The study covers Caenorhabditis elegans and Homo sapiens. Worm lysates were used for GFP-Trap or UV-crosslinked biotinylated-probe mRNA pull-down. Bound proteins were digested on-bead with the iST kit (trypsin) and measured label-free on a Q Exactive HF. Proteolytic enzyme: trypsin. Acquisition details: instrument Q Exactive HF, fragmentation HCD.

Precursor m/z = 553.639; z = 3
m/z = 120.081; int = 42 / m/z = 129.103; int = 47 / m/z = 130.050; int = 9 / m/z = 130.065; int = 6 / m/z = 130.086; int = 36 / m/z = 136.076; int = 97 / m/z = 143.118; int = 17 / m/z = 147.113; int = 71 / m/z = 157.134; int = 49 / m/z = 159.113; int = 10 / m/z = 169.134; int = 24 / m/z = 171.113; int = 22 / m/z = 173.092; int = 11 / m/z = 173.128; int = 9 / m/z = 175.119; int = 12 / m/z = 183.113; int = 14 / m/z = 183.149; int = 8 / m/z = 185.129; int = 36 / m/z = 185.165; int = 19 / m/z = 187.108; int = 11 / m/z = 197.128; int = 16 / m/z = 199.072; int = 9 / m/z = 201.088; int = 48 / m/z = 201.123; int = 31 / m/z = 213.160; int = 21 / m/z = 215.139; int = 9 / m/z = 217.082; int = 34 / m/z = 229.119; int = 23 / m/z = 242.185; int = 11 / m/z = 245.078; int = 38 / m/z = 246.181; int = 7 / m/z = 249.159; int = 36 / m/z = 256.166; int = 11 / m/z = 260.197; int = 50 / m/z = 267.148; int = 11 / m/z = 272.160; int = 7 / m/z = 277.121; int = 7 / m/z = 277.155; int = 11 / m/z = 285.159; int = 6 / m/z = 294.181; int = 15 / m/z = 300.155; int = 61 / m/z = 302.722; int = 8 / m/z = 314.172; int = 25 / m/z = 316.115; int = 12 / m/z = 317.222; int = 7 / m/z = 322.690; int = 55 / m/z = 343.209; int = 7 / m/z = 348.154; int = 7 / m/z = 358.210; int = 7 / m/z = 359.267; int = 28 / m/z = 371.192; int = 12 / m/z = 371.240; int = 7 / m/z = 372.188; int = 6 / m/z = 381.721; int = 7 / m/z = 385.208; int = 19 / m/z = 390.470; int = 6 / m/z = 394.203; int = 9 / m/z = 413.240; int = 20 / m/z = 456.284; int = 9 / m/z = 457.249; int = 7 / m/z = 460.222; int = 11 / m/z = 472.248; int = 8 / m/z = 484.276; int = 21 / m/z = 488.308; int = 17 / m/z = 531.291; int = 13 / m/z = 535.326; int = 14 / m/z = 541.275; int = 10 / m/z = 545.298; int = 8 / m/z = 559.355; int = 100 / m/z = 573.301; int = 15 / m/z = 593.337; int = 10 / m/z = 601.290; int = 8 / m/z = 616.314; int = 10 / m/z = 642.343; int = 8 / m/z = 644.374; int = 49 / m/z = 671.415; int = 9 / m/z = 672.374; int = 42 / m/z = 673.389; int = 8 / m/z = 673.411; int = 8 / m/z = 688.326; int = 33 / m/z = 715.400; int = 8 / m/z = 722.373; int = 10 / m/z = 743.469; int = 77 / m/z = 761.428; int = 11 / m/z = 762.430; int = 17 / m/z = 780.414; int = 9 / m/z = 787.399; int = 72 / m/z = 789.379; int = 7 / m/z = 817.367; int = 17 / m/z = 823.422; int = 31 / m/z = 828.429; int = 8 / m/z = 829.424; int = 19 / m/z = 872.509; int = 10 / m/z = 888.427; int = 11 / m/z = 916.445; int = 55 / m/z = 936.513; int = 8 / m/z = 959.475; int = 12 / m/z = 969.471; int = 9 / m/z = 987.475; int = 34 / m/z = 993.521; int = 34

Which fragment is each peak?
147.113: y1, 260.197: y2, 359.267: y3, 488.308: y4, 743.469: y7, 872.509: y8, 780.414: y14^2+, 187.108: b2, 343.209: b3, 472.248: b4, 672.374: b6, 787.399: b7, 394.203: b7^2+, 916.445: b8, 987.475: b9, 129.103: y1-18, 130.086: y1-17, 242.185: y2-18, 541.275: b5-18, 969.471: b9-18, 159.113: a2, 644.374: a6, 959.475: a9, 256.166: internal AIA, 300.155: internal AEV, 314.172: internal EAI, 316.115: internal N(deam)EA, 385.208: internal EAIA, 413.240: internal IAEV

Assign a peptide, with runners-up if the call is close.
VSRESLN(deam)EAIAEVLK
Est. probability: 99%

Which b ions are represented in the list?
b2, b3, b4, b6, b7, b8 and b9.

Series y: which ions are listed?
y1, y2, y3, y4, y7, y8 and y14.